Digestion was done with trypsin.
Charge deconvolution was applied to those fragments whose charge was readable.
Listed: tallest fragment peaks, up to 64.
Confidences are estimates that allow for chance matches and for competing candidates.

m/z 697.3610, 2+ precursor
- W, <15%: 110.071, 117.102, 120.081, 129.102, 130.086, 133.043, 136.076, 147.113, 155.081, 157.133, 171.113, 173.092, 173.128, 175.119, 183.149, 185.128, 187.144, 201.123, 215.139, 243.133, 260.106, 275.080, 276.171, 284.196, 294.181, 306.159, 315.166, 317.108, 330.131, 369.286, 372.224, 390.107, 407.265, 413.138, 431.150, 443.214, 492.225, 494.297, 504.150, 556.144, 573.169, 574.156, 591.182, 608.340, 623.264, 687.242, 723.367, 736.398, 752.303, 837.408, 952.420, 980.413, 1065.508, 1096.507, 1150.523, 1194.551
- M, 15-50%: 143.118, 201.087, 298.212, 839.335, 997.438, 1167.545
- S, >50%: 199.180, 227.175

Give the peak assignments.
120.081: F immonium, 129.102: y1-H2O, 130.086: y1-NH3, 133.043: C(cam) immonium, 143.118: internal AV-CO, 147.113: y1, 157.133: internal IA-CO, 171.113: internal AV, 173.128: internal SL-CO, 185.128: internal IA, 199.180: a2, 201.123: internal SL, 227.175: b2, 260.106: internal VC[Carbamidomethyl], 275.080: internal C[Carbamidomethyl]N, 276.171: y2-H2O, 284.196: internal IAV, 294.181: y2, 298.212: b3, 315.166: internal NSL, 317.108: internal DNS, 390.107: internal C[Carbamidomethyl]ND, 407.265: y3, 431.150: internal NDNS, 494.297: y4, 504.150: internal C[Carbamidomethyl]NDN, 608.340: y5, 723.367: y6, 837.408: y7, 980.413: y8-NH3, 997.438: y8, 1096.507: y9, 1150.523: y10-NH3, 1167.545: y10

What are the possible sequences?
LIAVC[Carbamidomethyl]NDNSLFK [very high, 99%]